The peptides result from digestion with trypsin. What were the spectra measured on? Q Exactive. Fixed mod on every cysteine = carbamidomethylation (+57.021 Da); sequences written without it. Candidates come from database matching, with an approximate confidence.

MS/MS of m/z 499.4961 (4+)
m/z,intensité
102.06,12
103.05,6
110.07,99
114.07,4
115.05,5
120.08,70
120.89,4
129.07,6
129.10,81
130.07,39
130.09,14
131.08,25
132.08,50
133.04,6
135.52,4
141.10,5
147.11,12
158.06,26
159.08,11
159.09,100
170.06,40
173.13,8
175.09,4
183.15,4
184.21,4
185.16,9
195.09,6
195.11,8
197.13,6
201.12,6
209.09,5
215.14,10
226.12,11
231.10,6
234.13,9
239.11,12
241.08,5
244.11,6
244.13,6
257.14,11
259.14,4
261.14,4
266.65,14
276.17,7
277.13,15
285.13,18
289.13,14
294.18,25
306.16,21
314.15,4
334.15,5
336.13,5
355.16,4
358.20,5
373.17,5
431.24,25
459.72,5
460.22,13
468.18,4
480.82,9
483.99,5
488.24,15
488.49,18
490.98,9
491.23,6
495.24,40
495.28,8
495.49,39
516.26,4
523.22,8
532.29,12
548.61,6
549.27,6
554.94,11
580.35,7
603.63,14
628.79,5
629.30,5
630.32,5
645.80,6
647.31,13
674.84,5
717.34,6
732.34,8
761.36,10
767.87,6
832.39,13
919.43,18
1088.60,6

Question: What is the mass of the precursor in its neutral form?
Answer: 1993.955 Da, the result of (m/z minus 1.00728) times 4.

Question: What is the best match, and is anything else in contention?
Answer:
1. WFKDKEEISANDTHFK, 99%

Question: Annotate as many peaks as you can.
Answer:
m/z 102.06: imm E
m/z 110.07: imm H
m/z 120.08: imm F
m/z 129.10: y1-H2O+
m/z 130.09: y1-NH3+
m/z 131.08: internal-SA-CO
m/z 147.11: y1+
m/z 159.08: internal-SA
m/z 159.09: imm W
m/z 173.13: internal-IS-CO
m/z 201.12: internal-IS
m/z 239.11: internal-TH
m/z 244.13: internal-KD
m/z 257.14: internal-HF-CO
m/z 266.65: y4++
m/z 276.17: y2-H2O+
m/z 285.13: internal-HF
m/z 294.18: y2+
m/z 306.16: a2+
m/z 334.15: b2+
m/z 355.16: internal-DKE-H2O
m/z 373.17: internal-DKE
m/z 431.24: y3+
m/z 460.22: y8++
m/z 468.18: internal-NDTH
m/z 495.24: prec-NH3++++
m/z 495.49: prec-NH3++++ iso1
m/z 532.29: y4+
m/z 603.63: y15+++
m/z 629.30: y5-H2O+
m/z 645.80: y11++
m/z 647.31: y5+
m/z 732.34: b12++
m/z 761.36: y6+
m/z 832.39: y7+
m/z 919.43: y8+

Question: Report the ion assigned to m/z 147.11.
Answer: The identity of the m/z 147.11 peak is y1+: the last residue (K), charge 1+.

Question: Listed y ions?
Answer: y1, y2, y3, y4, y5, y6, y7, y8, y11 and y15.

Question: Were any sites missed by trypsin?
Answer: Missed cleavage count: 2; located after K3 and K5.

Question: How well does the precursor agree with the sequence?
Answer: Against the calculated m/z of 499.4956, the error is +1.0 ppm.